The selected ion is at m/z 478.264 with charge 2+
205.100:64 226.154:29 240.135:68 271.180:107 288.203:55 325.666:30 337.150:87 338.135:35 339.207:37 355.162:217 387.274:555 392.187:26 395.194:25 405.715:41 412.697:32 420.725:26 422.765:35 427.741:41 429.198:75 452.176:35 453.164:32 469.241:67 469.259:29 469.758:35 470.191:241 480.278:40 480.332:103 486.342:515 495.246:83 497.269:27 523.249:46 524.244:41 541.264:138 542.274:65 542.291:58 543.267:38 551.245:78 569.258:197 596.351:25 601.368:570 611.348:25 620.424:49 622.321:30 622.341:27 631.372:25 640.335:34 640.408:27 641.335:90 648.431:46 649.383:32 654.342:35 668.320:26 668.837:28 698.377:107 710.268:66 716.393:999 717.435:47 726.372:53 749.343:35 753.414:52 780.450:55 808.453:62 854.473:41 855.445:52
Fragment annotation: 288.203 (y2 +IR) | 387.274 (y3 +V) | 486.342 (y4 +V) | 601.368 (y5 +D) | 716.393 (y6 +D) | 240.135 (b3 +PAA) | 355.162 (b4 +D) | 470.191 (b5 +D) | 569.258 (b6 +V) | 668.320 (b7 +V) | 271.180 (y2-NH3) | 698.377 (y6-H2O) | 337.150 (b4-H2O) | 452.176 (b5-H2O) | 551.245 (b6-H2O) | 541.264 (a6) | 640.335 (a7) | 469.259 (prec-H2O++) | 469.758 (prec-NH3++) | 429.198 (int DDVV)
Best candidate: PAADDVVIR, probability 99%
Modifications: none; Formula: C41H70N12O14; Calculated mass: 954.5134 Da; Share of listed intensity explained: 68%; Bond coverage: 5 of 8; Order taken from the database: P1-A3, I8-R9

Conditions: Source organism: Adineta vaga. Protease: trypsin. Spectrometer: timsTOF Pro.